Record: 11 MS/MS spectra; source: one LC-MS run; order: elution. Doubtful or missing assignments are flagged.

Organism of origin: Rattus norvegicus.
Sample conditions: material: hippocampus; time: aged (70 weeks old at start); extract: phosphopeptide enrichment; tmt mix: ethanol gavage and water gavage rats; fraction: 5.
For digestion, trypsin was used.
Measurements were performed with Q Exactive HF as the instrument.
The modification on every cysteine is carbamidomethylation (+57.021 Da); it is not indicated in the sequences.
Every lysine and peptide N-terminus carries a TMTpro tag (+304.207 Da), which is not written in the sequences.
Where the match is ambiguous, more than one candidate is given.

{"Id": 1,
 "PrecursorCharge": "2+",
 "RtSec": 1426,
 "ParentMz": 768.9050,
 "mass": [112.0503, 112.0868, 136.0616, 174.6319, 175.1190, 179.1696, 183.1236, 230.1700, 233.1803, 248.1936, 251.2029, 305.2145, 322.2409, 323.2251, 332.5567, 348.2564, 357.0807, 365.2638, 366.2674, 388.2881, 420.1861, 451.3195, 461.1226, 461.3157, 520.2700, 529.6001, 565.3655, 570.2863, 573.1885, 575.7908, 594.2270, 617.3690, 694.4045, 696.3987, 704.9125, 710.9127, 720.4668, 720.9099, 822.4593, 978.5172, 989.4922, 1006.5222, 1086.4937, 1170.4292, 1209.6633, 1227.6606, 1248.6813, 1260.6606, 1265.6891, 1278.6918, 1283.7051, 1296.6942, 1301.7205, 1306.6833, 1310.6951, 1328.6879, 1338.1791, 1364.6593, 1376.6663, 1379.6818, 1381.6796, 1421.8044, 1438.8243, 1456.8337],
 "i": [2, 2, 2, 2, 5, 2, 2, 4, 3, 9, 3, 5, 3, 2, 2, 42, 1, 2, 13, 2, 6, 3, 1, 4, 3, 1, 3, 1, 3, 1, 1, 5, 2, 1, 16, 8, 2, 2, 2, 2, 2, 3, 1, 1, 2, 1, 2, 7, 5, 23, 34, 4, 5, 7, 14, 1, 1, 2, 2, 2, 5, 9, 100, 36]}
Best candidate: RSS[Phospho]QENK [low]; RS[Phospho]SQENK [low]
Ions assigned (first sequence): 112.0868 (imm R-NH3), 305.2145 (tag ion), 451.3195 (y1), 461.3157 (b1), 565.3655 (y2), 617.3690 (b3-H3PO4), 694.4045 (y3), 822.4593 (y4), 978.5172 (y6-H3PO4), 1086.4937 (b6)

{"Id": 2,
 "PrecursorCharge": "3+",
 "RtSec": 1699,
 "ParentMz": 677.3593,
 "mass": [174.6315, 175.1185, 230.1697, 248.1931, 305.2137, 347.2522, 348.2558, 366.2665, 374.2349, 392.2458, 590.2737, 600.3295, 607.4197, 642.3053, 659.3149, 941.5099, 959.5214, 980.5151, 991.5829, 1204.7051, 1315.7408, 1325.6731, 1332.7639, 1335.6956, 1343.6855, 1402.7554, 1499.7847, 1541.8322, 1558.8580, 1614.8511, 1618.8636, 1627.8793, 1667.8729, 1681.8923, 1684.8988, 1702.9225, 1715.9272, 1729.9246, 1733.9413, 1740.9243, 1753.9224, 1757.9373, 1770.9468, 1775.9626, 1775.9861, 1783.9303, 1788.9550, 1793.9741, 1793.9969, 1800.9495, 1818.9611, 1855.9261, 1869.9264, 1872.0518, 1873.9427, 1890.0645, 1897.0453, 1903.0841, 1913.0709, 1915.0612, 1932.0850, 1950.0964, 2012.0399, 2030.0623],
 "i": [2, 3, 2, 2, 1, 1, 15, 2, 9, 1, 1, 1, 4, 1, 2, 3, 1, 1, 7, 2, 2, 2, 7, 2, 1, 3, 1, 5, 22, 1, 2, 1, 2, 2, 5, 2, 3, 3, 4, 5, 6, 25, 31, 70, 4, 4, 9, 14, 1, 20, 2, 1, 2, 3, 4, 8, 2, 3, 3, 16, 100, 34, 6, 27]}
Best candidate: S[Phospho]PEQGRPSAEKR [fairly high]
Ions assigned: 175.1185 (y1), 305.2137 (tag ion), 600.3295 (b3-H3PO4), 607.4197 (y2), 941.5099 (b6-H3PO4), 991.5829 (y6), 1204.7051 (y8), 1315.7408 (y9-NH3), 1325.6731 (b10-H3PO4), 1332.7639 (y9), 1541.8322 (y11-NH3), 1558.8580 (y11), 2030.0623 (prec)

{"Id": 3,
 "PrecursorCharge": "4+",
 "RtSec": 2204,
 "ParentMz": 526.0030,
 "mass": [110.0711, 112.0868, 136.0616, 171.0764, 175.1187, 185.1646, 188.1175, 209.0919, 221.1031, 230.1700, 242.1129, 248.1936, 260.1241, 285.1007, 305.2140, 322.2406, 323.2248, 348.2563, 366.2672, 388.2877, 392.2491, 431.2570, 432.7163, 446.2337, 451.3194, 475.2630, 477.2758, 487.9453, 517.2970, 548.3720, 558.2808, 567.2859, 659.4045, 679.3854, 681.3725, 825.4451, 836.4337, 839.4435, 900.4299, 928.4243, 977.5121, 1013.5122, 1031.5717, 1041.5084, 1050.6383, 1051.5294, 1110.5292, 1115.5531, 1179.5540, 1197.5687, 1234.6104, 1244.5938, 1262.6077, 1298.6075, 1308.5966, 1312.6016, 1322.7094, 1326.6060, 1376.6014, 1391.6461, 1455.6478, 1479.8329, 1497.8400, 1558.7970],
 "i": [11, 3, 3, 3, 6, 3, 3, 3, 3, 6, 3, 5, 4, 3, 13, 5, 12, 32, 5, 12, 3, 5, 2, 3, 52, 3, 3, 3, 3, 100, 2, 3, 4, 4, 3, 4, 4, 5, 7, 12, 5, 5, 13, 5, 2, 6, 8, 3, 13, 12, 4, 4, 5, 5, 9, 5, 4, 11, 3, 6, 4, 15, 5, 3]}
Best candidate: M[Oxidation]HDSHLS[Phospho]SEEPK [low]; M[Oxidation]HDSHLSS[Phospho]EEPK [low]
Ions assigned (first sequence): 110.0711 (imm H), 305.2140 (tag ion), 451.3194 (y1), 548.3720 (y2), 659.4045 (y3-H2O), 900.4299 (a5), 928.4243 (b5), 977.5121 (b6-CH4SO), 1013.5122 (a6), 1041.5084 (b6), 1110.5292 (b7-H3PO4), 1197.5687 (b8-H3PO4), 1326.6060 (b9-H3PO4), 1455.6478 (b10-H3PO4)

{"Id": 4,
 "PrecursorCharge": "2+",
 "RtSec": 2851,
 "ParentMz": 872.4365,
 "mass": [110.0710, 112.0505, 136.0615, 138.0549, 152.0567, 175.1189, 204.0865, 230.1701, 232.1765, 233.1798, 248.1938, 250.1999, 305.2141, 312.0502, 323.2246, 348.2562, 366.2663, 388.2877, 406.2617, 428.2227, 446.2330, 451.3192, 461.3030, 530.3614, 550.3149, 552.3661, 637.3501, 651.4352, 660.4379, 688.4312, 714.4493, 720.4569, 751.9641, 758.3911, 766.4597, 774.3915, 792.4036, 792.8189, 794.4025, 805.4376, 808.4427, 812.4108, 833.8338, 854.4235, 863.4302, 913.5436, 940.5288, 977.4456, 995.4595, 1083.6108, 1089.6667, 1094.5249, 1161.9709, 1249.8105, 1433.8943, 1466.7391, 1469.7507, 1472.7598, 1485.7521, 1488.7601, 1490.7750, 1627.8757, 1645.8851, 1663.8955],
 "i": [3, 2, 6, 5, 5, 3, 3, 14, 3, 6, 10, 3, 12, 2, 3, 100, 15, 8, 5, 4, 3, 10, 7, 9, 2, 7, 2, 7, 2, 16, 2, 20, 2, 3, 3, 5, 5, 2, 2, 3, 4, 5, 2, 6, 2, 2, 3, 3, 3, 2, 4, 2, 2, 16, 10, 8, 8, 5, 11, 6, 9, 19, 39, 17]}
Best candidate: TSGSS[Phospho]SSDVTK [medium]
Ions assigned: 305.2141 (tag ion), 406.2617 (b1), 451.3192 (y1), 550.3149 (b3), 552.3661 (y2), 637.3501 (b4), 651.4352 (y3), 766.4597 (y4), 863.4302 (prec-H2O²⁺), 940.5288 (y6), 995.4595 (b8-H3PO4), 1094.5249 (b9-H3PO4)

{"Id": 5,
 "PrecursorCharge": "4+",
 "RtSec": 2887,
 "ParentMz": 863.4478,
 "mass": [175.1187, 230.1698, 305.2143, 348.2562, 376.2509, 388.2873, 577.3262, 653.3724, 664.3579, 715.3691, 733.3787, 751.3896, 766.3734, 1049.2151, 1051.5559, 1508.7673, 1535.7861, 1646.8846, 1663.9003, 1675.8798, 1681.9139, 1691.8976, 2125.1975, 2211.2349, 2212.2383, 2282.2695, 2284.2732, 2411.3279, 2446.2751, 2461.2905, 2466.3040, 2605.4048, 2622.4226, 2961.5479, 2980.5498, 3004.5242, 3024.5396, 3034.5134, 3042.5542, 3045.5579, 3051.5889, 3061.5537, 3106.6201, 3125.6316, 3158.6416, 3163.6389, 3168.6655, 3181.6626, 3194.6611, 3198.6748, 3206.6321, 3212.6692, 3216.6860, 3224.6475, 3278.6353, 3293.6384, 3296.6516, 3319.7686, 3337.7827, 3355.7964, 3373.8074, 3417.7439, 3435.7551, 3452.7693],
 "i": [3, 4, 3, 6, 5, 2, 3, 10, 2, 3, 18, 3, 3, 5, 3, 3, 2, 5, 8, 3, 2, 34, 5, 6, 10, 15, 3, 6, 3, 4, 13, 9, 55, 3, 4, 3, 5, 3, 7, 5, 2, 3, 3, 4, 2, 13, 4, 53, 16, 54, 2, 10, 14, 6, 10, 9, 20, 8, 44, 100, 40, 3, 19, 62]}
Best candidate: ASGGSSPNQASKPTASLS[Phospho]SHTRPPVQGR [very low]; ASGGSSPNQASKPTAS[Phospho]LSSHTRPPVQGR [very low]; ASGGSSPNQASKPTASLSS[Phospho]HTRPPVQGR [very low]; ASGGSSPNQASKPTASLSSHT[Phospho]RPPVQGR [very low]
Ions assigned (first sequence): 175.1187 (y1), 305.2143 (tag ion), 348.2562 (a1), 376.2509 (b1), 577.3262 (b4), 653.3724 (y6), 664.3579 (b5), 733.3787 (b6-H2O), 751.3896 (b6), 1663.9003 (b12-NH3)

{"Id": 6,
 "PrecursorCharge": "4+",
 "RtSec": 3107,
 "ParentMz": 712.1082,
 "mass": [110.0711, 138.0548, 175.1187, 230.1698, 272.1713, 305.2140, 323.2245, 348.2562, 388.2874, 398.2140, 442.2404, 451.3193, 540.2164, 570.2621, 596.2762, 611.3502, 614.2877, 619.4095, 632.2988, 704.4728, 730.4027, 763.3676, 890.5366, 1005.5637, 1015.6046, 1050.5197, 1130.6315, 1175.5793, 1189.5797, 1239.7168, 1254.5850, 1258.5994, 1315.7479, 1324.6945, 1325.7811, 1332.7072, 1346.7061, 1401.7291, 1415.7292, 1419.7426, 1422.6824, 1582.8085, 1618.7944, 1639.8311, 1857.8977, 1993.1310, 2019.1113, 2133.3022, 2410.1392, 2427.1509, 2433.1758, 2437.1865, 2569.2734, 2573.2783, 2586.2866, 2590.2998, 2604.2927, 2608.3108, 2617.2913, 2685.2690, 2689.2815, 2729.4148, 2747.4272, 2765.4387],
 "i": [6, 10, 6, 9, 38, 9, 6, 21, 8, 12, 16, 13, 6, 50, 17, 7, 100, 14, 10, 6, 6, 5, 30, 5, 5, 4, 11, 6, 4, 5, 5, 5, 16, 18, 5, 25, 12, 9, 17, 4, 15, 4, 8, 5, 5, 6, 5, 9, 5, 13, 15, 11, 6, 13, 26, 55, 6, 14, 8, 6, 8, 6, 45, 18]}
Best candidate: YKDDTDS[Phospho]PTEDGEKPR [high]
Ions assigned: 175.1187 (y1), 272.1713 (y2), 305.2140 (tag ion), 704.4728 (y3), 890.5366 (y5), 1005.5637 (y6), 1015.6046 (b3), 1130.6315 (b4), 1189.5797 (y15²⁺), 1332.7072 (y9), 1346.7061 (b6), 1401.7291 (y10-H3PO4), 1415.7292 (b7-H3PO4), 1857.8977 (b11-H3PO4)

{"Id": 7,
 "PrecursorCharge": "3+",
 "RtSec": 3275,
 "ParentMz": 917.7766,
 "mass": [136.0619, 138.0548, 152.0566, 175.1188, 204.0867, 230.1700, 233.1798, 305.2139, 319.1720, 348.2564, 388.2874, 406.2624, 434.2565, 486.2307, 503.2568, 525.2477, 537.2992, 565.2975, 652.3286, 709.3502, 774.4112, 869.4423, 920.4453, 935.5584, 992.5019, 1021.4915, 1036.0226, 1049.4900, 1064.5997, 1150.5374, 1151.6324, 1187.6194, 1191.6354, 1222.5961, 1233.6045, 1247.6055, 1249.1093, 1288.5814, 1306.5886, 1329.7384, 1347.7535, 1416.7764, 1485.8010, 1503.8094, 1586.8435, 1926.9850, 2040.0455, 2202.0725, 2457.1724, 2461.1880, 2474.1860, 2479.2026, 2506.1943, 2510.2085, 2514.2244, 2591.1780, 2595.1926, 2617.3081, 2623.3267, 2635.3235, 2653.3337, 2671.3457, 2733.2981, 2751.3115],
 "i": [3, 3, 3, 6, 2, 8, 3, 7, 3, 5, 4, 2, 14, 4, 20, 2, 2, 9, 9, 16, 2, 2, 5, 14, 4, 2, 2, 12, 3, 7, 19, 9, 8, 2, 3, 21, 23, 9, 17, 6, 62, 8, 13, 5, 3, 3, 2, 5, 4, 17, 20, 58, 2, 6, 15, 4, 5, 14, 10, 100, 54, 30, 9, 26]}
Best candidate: EMSGPNETSS[Phospho]PVSEKPSGSR [high]
Ions assigned: 175.1188 (y1), 305.2139 (tag ion), 319.1720 (y3), 406.2624 (a1), 434.2565 (b1), 486.2307 (y5-NH3), 503.2568 (y5), 537.2992 (a2), 565.2975 (b2), 652.3286 (b3), 709.3502 (b4), 920.4453 (b6), 935.5584 (y6), 1021.4915 (a7), 1049.4900 (b7), 1064.5997 (y7), 1150.5374 (b8), 1151.6324 (y8), 1306.5886 (b10-H3PO4), 1329.7384 (y10-H2O), 1347.7535 (y10), 1416.7764 (y11-H3PO4), 1503.8094 (y12-H3PO4), 2479.2026 (b19-H3PO4), 2751.3115 (prec)

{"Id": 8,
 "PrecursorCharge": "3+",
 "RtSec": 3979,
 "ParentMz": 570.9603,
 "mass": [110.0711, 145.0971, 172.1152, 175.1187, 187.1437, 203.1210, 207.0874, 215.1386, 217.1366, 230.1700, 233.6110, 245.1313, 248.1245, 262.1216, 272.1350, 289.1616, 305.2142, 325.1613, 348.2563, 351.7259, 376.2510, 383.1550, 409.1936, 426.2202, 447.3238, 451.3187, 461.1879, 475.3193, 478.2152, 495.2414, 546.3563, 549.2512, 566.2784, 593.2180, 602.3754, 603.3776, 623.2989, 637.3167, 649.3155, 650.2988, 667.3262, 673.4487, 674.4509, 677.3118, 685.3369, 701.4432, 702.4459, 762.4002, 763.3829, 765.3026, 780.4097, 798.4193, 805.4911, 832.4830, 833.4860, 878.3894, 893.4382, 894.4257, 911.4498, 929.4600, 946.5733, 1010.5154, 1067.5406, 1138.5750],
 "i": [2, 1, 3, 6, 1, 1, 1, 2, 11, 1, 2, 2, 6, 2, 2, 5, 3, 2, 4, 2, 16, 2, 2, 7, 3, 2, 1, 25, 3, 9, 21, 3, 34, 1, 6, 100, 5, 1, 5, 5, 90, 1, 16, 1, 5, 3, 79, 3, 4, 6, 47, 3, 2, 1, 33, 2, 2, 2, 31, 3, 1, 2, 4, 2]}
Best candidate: AVAGVMITAS[Phospho]HNR [high]
Ions assigned: 110.0711 (imm H), 175.1187 (y1), 187.1437 (IT-CO internal), 215.1386 (IT internal), 217.1366 (MI-CO internal), 245.1313 (MI internal), 248.1245 (y4-H3PO4²⁺), 272.1350 (y2-NH3), 289.1616 (y2), 305.2142 (tag ion), 348.2563 (a1), 376.2510 (b1), 383.1550 (y6²⁺), 409.1936 (y3-NH3), 426.2202 (y3), 447.3238 (a2), 475.3193 (b2), 495.2414 (y4-H3PO4), 546.3563 (b3), 566.2784 (y5-H3PO4), 593.2180 (y4), 603.3776 (b4), 667.3262 (y6-H3PO4), 674.4509 (a5), 702.4459 (b5), 765.3026 (y6), 780.4097 (y7-H3PO4), 805.4911 (a6), 833.4860 (b6), 878.3894 (y7), 911.4498 (y8-H3PO4), 946.5733 (b7), 1010.5154 (y9-H3PO4), 1067.5406 (y10-H3PO4), 1138.5750 (y11-H3PO4)

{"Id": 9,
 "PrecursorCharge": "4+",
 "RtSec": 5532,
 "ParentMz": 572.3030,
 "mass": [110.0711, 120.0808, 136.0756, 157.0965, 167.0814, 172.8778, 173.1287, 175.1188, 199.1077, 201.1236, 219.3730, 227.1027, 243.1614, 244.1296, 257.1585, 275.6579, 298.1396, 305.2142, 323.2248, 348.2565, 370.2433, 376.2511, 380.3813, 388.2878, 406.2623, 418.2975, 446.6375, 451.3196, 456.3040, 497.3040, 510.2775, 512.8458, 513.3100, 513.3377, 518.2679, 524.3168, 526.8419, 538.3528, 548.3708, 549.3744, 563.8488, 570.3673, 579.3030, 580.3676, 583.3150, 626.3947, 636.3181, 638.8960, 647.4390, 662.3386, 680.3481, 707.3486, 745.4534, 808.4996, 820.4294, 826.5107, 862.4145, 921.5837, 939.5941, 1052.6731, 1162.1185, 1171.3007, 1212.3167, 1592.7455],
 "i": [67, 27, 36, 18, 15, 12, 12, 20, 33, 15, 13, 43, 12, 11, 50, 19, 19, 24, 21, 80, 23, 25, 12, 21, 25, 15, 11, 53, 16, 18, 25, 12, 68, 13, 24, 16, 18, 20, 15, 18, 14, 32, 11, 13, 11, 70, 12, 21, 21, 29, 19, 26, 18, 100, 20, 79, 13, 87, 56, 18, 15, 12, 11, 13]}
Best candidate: AHLLSLLQQAETS[Phospho]PTHR [fairly high]
Ions assigned: 110.0711 (imm H), 173.1287 (LS-CO internal), 175.1188 (y1), 199.1077 (PT internal), 201.1236 (LS internal), 257.1585 (b2²⁺), 305.2142 (tag ion), 348.2565 (a1), 370.2433 (b4²⁺), 376.2511 (b1), 510.2775 (y4), 513.3100 (b2), 526.8419 (b7²⁺), 579.3030 (y5-H3PO4), 626.3947 (b3), 680.3481 (y6-H3PO4), 808.4996 (b5-H2O), 826.5107 (b5), 921.5837 (b6-H2O), 939.5941 (b6), 1052.6731 (b7)

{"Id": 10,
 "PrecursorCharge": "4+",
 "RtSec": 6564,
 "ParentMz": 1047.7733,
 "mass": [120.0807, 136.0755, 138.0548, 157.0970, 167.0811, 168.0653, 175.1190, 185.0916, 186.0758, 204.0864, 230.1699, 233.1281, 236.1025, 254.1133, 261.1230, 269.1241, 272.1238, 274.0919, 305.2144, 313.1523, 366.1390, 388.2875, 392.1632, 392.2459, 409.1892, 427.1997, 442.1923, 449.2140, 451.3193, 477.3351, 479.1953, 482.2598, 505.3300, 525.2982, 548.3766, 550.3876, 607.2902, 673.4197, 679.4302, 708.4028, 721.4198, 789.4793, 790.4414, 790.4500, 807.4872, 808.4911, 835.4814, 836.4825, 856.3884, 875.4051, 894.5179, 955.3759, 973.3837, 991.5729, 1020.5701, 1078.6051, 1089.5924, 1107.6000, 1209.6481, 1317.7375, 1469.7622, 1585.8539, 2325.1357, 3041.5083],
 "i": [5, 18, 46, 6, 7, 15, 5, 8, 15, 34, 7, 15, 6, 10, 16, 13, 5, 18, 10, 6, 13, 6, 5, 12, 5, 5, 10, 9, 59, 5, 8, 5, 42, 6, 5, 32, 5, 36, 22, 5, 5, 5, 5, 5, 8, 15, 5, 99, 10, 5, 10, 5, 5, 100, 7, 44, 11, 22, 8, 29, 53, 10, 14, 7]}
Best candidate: SIPAYPSSPLPGNPT[Phospho]PPMTPSSSAPYMSPSQEVK [low]; SIPAYPSSPLPGNPTPPMT[Phospho]PSSSAPYMSPSQEVK [very low]; SIPAYPSSPLPGNPTPPMTPSSS[Phospho]APYMSPSQEVK [very low]; SIPAYPSSPLPGNPTPPMTPS[Phospho]SSAPYMSPSQEVK [very low]
Ions assigned (first sequence): 136.0755 (imm Y), 157.0970 (PS-CO internal), 167.0811 (PS-H2O internal), 185.0916 (PS internal), 233.1281 (YP-CO internal), 254.1133 (PSS-H2O internal), 261.1230 (YP internal), 269.1241 (PGN internal), 272.1238 (PSS internal), 305.2144 (tag ion), 313.1523 (PSQ internal), 392.1632 (PYM internal), 392.2459 (b1), 427.1997 (PPMT internal), 442.1923 (PSQE internal), 451.3193 (y1), 477.3351 (a2), 479.1953 (PYMS internal), 482.2598 (PSSPL internal), 505.3300 (b2), 550.3876 (y2), 673.4197 (b4), 679.4302 (y3), 789.4793 (y4-H2O), 807.4872 (y4), 808.4911 (a5), 836.4825 (b5), 894.5179 (y5), 991.5729 (y6), 1020.5701 (b7), 1078.6051 (y7), 1089.5924 (b8-H2O), 1107.6000 (b8), 1209.6481 (y8), 1317.7375 (b10), 1469.7622 (y10), 1585.8539 (b13), 2325.1357 (y19)

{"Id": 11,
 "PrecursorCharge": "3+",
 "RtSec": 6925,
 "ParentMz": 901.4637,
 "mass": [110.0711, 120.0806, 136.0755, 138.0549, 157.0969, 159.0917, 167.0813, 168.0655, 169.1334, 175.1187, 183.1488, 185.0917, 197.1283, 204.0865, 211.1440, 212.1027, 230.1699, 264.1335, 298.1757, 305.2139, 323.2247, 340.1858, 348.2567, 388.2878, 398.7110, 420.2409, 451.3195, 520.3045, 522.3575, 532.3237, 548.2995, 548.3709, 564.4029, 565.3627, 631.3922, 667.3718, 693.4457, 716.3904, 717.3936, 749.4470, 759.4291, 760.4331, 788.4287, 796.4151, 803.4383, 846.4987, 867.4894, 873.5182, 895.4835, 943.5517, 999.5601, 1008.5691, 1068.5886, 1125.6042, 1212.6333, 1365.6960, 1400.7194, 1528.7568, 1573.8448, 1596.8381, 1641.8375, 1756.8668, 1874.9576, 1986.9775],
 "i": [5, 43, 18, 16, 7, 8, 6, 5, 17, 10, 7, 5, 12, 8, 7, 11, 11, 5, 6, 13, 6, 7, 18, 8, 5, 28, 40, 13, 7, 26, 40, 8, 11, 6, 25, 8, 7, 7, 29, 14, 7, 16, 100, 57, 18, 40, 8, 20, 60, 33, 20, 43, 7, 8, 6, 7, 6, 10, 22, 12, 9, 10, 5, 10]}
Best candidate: NTFEVIPVTSSGS[Phospho]PVGDVPFIR [fairly high]
Ions assigned: 120.0806 (imm F), 175.1187 (y1), 298.1757 (PVT internal), 305.2139 (tag ion), 520.3045 (b2), 532.3237 (y4), 631.3922 (y5), 667.3718 (b3), 796.4151 (b4), 803.4383 (y7), 867.4894 (a5), 895.4835 (b5), 999.5601 (y9), 1008.5691 (b6), 1068.5886 (y10-H3PO4), 1125.6042 (y11-H3PO4), 1212.6333 (y12-H3PO4), 1400.7194 (y14-H3PO4), 1596.8381 (y16-H3PO4)